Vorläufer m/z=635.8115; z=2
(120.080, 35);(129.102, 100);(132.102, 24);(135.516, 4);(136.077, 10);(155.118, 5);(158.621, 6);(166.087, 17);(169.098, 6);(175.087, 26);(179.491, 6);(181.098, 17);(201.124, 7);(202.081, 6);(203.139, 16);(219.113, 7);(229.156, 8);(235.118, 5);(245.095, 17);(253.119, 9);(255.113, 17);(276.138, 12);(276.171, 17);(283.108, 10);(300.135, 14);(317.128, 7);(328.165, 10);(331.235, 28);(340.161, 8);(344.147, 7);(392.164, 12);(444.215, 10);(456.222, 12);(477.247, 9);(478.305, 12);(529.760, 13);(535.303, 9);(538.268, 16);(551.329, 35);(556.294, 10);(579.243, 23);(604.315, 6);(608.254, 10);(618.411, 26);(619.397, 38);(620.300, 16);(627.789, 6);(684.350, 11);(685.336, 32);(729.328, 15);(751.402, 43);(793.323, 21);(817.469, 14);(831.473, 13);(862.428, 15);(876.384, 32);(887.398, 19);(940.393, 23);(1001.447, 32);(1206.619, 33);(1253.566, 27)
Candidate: M[Oxidation]PFQSGEFKAL [99%]
Monoisotopic mass: 1269.6064 Da | Mass error: +1.6 ppm | Matched intensity: 29% | Cleavages seen: 7 of 10 | Species: Homo sapiens
Peaks accounted for: 751.40 is y(7), 120.08 is immonium F, 331.24 is y(3), 132.10 is y(1), 940.39 is b(8), 793.32 is b(7), 181.10 is b(2)-CH4SO, 245.10 is b(2), 203.14 is y(2), 729.33 is b(7)-CH4SO, 862.43 is y(8)-NH3, 478.31 is y(4), 392.16 is b(3), 456.22 is b(4)-CH4SO, 328.17 is b(3)-CH4SO

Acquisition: The specimen is from Homo sapiens. Experimental condition: strain: C1R.B*07:02; material: B-lymphoblastoid cells; genotype: transfected with HLA-B*07:02; treatment: uninfected; extract: HLA class I peptides immunopurified with W6/32 antibody; fraction: pool 4. Digestion protocol: none (no protease). Analysis was carried out on Q Exactive.